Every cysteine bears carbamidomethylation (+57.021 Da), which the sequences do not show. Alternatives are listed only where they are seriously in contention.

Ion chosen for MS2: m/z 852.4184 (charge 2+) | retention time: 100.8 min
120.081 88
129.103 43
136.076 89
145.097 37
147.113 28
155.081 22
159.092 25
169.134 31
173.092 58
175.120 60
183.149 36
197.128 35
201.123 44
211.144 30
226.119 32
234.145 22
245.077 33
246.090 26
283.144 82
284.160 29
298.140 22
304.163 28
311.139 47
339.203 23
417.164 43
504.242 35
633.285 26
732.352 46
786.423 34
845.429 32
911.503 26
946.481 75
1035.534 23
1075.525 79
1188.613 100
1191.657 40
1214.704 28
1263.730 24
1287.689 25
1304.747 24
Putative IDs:
1. TAEDVLETLVEAEER | 0.99
Modified residues: none
Elemental formula: C71H118N18O30
Explained intensity: 43%
Bonds covered: 11 of 14
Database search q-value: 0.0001
Annotated peaks: 145.10 = a2, 155.08 = b2-H2O, 173.09 = b2, 175.12 = y1, 245.08 = int ED, 304.16 = y2, 417.16 = b4, 504.24 = y4, 633.29 = y5, 732.35 = y6, 845.43 = y7, 946.48 = y8, 1075.53 = y9, 1188.61 = y10, 1287.69 = y11

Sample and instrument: organism=Phaeocystis antarctica. Cleavage enzyme: trypsin. MS instrument: Q Exactive.